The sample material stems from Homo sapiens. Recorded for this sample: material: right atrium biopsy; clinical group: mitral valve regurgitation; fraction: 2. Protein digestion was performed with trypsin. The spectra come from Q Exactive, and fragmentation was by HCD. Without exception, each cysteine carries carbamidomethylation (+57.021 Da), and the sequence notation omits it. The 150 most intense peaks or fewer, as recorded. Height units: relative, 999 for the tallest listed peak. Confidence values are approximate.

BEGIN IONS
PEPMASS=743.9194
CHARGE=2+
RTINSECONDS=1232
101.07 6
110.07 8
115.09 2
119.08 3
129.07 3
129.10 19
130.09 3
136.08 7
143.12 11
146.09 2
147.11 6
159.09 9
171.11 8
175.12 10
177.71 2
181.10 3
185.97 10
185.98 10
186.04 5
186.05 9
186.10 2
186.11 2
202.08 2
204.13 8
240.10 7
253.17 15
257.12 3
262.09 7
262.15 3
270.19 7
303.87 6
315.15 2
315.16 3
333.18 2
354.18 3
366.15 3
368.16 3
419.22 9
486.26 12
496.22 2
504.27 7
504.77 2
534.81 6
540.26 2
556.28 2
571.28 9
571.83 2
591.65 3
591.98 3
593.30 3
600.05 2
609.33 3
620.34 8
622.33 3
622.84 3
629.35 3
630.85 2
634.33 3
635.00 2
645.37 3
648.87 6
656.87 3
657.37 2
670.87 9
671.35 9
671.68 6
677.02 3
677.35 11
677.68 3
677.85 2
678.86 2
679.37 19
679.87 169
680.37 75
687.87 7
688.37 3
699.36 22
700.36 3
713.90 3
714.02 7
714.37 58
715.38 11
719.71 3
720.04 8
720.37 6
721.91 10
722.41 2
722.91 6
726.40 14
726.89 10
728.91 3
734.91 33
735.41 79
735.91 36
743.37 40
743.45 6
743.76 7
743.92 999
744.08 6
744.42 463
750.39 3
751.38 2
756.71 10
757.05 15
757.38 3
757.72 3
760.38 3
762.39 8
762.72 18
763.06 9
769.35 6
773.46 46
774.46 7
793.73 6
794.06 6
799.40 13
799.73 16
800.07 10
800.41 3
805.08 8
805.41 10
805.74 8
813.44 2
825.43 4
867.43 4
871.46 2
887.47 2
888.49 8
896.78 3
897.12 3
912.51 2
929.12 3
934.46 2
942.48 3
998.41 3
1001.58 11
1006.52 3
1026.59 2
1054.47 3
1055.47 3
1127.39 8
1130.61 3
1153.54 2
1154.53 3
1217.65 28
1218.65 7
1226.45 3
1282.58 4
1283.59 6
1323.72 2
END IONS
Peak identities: y1 +K 147.11, y4 +GNT 419.22, y7 +VVR 773.46, y8 +D 888.49, y9 +L 1001.58, y10 +E 1130.61, y11 +S 1217.65, y11++ 609.33, b2 +LR 270.19, b4 +SE 486.26, b6 +LD 714.37, b7 +V 813.44, b8 +V 912.51, b9++ +R 534.81, b11++ +GN 620.34, b12++ +T 670.87, y1-H2O 129.10, y1-NH3 130.09, y8-NH3 871.46, b2-NH3 253.17, precursor-H2O++ 734.91, precursor-NH3++ 735.41, precursor++ 743.92, b6 13C 715.38, precursor-NH3++ 13C 735.91, precursor++ 13C 744.42, y7 13C 774.46, y11 13C 1218.65
Proposed sequence: LRSELDVVRGNTK [almost certain, 99%]
Calculated monoisotopic mass: 1485.8263 Da
Mass error: -1.4 ppm
Backbone bonds with an ion: 10 of 12
Observed mass: 1485.824 Da